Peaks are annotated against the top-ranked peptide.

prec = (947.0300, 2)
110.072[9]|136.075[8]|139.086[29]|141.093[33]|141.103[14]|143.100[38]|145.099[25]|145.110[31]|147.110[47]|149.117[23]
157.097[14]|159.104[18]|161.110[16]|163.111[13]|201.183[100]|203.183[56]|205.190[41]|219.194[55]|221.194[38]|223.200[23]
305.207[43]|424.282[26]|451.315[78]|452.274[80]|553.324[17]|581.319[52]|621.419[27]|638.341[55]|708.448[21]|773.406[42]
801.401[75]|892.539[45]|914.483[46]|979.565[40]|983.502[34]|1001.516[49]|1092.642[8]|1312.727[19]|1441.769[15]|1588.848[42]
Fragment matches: b1 452.274; y1 451.315; b4 801.401; b3 638.341; b2 581.319; b6 1001.516; b5 914.483; y6 892.539; intact tag 305.207; a4 773.406; y7 979.565; b6-H2O 983.502; y3 621.419; a1 424.282; y4 708.448; y10 1312.727; a2 553.324; y11 1441.769; immonium Y 136.075; y8 1092.642
Peptide call: [iTRAQ8plex]-FEGYLSPSSGLK[iTRAQ8plex]
Reliability: confident
Modified residues: an iTRAQ 8-plex tag on the N-terminus and an iTRAQ 8-plex tag on K12; Formula: C73[13C]14H137N19[15N]2O25; Calculated monoisotopic mass: 1892.0505 Da; Matched intensity: 54%; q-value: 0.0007; Precursor neutral mass: 1892.045 Da; Order not shown by the fragments: P7-S8, G10-L11

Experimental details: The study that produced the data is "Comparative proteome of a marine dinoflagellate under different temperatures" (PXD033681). Taxonomy: Prorocentrum donghaiense. Recorded for this sample: material: cells; medium: K medium in filtered seawater (30 psu); itraq mix: 19, 22, 25 and 28 °C, two biological replicates each. Digestion of the proteins employed trypsin. Setup: Q Exactive, HCD.